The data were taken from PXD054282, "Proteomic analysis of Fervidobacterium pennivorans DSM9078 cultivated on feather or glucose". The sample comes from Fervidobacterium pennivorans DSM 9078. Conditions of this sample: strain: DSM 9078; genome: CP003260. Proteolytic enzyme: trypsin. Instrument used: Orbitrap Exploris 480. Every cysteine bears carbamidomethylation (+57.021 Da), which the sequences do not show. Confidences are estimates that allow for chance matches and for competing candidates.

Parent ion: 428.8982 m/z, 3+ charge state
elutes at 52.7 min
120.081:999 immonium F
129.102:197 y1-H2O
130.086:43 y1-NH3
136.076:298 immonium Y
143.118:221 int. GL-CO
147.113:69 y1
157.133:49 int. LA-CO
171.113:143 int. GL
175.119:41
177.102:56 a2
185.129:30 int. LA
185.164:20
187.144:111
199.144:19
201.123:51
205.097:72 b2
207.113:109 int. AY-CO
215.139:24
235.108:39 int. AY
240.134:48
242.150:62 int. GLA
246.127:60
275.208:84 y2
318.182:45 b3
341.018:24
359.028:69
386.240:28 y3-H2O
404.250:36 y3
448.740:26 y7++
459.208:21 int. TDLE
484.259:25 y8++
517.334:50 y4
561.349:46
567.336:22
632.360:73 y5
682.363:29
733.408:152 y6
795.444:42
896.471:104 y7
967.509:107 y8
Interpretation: FGLAYTDLEKK, firm, 99%
Formula: C60H93N13O18
Theoretical neutral mass: 1283.6762 Da
Intensity explained: 84%
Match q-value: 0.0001